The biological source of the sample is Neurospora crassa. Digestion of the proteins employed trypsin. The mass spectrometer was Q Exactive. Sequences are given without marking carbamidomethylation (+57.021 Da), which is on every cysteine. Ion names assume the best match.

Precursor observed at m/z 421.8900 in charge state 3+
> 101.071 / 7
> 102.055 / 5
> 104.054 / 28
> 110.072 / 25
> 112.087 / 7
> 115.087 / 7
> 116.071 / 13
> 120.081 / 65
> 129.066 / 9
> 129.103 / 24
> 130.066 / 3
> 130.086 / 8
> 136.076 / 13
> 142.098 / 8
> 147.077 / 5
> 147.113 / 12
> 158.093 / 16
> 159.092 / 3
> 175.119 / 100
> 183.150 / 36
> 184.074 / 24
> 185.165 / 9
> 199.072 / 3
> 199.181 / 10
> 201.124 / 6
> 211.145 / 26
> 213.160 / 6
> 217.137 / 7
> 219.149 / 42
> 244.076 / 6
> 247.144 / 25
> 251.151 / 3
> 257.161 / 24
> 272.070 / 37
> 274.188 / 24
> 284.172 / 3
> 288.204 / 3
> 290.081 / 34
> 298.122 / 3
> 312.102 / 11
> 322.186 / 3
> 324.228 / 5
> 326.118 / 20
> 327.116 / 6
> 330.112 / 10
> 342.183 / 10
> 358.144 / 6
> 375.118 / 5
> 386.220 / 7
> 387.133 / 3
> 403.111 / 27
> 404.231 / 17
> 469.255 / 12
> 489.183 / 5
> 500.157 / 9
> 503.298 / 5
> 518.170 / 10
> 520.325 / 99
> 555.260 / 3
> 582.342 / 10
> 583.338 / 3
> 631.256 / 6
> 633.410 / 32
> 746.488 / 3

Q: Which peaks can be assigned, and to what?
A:
y1 +R	175.12
y2 +V	274.19
y4 +VF	520.33
y5 +I	633.41
y6 +L	746.49
b2 +EC	290.08
b4 +MP	518.17
b5 +L	631.26
y1-NH3	158.09
y2-NH3	257.16
y3-NH3	404.23
y4-NH3	503.30
b2-H2O	272.07
b3-H2O	403.11
a1	102.06
internal-PL-CO	183.15
internal-IV-CO	185.17
internal-PL	211.15
internal-IV	213.16
internal-VF-CO	219.15
internal-VF	247.14
internal-PLI	324.23
internal-MPL	342.18
imm(M)	104.05
imm(R-NH3)	112.09
imm(F)	120.08

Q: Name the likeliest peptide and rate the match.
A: ECMPLIVFVR
Chance of being right: 99%

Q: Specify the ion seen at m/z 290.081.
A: Ion: b2. m/z: 290.081. Corresponds to the first 2 residues (EC), charge 1+.

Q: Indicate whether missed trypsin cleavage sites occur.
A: No missed cleavages.